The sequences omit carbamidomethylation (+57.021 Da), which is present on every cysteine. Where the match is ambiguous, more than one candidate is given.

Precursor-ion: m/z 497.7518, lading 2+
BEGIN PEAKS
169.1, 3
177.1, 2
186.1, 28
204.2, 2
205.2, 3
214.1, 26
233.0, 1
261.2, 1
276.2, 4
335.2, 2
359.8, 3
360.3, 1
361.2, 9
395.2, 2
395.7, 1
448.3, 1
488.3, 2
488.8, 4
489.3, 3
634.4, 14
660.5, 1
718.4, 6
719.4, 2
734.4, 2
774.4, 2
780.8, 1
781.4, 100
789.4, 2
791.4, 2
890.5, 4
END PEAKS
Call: NVFGELMGK - almost certain, 99%
Modified residues: none
Calculated monoisotopic mass: 993.4954 Da
Explained intensity: 80%
Bonds covered: 4 of 8
Source protein: pyruvate dehydrogenase (acetyl-transferring) (AB1Y20_009857, A0AB34K396)
Order not shown by the fragments: N1-V2, G4-L6, G8-K9
What each peak is:
a2 or y2-H2O 186.1
y2 204.2
b2 214.1
y3 335.2
b3 361.2
prec-H2O(2+) 488.8
y6 634.4
y7 781.4
b7 791.4

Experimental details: The sample derives from Prymnesium parvum. Recorded for this sample: strain: 12B1; material: lyophilized cell pellet; extract: tryptic peptides (urea/SDS lysate). The digesting enzyme was trypsin. MS2 spectra: CID, acquired on Orbitrap Fusion. Fragment m/z values are accurate only to about 0.5.